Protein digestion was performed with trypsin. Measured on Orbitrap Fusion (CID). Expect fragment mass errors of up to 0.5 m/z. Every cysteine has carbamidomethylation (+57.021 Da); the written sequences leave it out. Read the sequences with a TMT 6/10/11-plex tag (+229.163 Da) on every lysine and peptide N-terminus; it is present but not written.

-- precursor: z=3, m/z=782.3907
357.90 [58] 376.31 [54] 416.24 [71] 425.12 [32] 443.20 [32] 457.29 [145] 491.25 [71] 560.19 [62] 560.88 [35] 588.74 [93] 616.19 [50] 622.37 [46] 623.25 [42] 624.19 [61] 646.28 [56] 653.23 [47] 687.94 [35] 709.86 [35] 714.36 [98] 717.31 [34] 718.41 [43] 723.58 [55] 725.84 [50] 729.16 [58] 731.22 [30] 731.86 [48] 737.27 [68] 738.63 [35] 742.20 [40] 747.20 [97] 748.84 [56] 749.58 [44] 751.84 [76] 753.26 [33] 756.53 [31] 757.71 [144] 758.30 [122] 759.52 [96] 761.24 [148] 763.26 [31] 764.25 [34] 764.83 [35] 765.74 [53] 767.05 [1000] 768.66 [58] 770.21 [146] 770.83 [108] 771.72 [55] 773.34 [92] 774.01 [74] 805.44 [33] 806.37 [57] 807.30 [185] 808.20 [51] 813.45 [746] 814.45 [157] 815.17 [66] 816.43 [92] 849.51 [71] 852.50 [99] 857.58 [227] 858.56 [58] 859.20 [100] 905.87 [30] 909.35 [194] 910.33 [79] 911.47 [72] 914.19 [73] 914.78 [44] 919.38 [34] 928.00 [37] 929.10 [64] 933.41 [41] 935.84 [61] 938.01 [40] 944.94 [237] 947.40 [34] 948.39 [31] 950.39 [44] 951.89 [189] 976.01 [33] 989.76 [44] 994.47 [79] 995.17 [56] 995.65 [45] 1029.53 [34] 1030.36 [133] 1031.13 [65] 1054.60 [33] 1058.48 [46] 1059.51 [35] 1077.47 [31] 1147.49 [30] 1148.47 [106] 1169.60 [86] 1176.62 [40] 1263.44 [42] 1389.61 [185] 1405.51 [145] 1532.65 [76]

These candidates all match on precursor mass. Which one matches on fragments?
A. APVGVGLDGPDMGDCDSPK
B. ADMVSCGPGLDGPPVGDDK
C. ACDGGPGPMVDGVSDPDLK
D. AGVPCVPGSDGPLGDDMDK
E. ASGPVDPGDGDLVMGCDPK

Option D. Number of matched b and y ions: 5 for A, 8 for B, 4 for C, 22 for D and 11 for E.

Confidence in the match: confident, 99%
Explained peaks: y1 (376.31); b3 (457.29); y2 (491.25); y9^2+ (588.74); y3 (622.37); y10^2+ (646.28); b5 (714.36); y12^2+ (718.41); y4 (737.27); b14^2+ (747.20); y13-17^2+ or y13-18^2+ (758.30); y13^2+ (767.05); y14-18^2+ (807.30); b6 (813.45); b6 isotope (814.45); y14^2+ (816.43); y5 (852.50); y6 (909.35); y6 isotope (910.33); y16^2+ (944.94); y17^2+ (994.47); b9 (1054.60); b10 (1169.60); y9 (1176.62); y13 (1532.65)